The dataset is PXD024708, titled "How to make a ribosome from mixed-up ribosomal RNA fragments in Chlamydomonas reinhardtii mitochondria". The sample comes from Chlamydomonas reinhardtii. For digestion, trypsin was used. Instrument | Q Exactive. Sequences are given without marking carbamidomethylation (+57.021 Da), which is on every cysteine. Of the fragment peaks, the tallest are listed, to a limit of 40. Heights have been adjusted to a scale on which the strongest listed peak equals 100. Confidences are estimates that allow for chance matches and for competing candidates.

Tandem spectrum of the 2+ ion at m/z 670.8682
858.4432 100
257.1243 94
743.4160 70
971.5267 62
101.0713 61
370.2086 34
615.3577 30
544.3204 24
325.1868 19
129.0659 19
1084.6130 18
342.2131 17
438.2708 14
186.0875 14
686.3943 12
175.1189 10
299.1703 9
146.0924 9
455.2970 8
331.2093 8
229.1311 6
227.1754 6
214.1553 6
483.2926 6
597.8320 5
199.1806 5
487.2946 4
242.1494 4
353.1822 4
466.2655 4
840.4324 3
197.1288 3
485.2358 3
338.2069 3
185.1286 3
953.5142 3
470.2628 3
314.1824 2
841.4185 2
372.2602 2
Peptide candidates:
1) AGQLLDGAAGGVGVR, 0.99
Modifications: none
Formula: C56H97N19O19
Monoisotopic mass: 1339.7208 Da
Intensity explained: 92%
Bonds covered: 11 of 14
Protein match: Uncharacterized protein (CHLRE_14g615450v5, A0A2K3CXJ4)
Residues: 735-749
Precursor neutral mass: 1339.722 Da
Assignments:
* 175.1189 = y1
* 331.2093 = y3
* 487.2946 = y5
* 544.3204 = y6
* 615.3577 = y7
* 686.3943 = y8
* 743.4160 = y9
* 858.4432 = y10
* 971.5267 = y11
* 1084.6130 = y12
* 129.0659 = b2
* 257.1243 = b3
* 370.2086 = b4
* 483.2926 = b5
* 314.1824 = y3-NH3
* 840.4324 = y10-H2O
* 841.4185 = y10-NH3
* 953.5142 = y11-H2O
* 597.8320 = y13-H2O++
* 353.1822 = b4-NH3
* 466.2655 = b5-NH3
* 101.0713 = a2
* 229.1311 = a3
* 342.2131 = a4
* 455.2970 = a5
* 186.0875 = int. GQ
* 199.1806 = int. LL-CO
* 214.1553 = int. QL-CO
* 227.1754 = int. LL
* 242.1494 = int. QL
* 299.1703 = int. GQL
* 470.2628 = int. QLLD